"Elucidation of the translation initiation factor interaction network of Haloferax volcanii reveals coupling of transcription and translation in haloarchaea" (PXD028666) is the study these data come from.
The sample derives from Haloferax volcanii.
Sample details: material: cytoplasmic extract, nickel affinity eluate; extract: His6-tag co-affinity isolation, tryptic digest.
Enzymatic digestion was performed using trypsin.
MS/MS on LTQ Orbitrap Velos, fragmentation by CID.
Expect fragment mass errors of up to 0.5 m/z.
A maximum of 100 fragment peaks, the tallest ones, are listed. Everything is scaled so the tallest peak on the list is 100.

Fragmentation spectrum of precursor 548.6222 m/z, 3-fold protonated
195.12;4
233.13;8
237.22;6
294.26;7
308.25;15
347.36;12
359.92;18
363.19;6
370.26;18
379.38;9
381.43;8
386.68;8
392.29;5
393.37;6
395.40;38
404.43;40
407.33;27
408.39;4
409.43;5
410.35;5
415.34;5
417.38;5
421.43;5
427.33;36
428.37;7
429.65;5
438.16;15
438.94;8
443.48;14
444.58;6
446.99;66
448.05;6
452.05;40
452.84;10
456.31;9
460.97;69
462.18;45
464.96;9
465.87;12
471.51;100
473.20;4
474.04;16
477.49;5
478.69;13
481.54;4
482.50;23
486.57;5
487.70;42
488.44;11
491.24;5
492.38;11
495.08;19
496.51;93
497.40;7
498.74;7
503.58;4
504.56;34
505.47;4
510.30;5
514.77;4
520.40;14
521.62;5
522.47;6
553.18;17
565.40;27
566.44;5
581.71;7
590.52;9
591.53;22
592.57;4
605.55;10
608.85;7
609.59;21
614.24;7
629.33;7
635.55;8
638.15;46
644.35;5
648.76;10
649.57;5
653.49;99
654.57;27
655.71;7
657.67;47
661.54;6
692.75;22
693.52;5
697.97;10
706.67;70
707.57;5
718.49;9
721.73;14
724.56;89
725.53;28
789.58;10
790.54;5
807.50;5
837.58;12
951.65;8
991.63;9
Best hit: SDKPHQNLAIIGHVD, near certain, 99%
Modified residues: none
Calculated monoisotopic mass: 1642.8427 Da
Error: +1.2 ppm
Backbone bonds with an ion: 12 of 14
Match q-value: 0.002
Measured neutral mass: 1642.845 Da
Marked peaks:
233.13  y2
347.36  b6++
370.26  y3
395.40  b7-H2O++
404.43  b7++
427.33  y4
452.05  b8-H2O++
460.97  b8++
471.51  b13+++
496.51  b9++
504.56  b14+++
553.18  b10++
565.40  b5
566.44  b5 iso1
609.59  b11++
638.15  b12++
653.49  y6
654.57  y6 iso1
657.67  y12++
706.67  b13++
721.73  y13++
724.56  y7
725.53  y7 iso1
807.50  b7
837.58  y8
951.65  y9
991.63  b9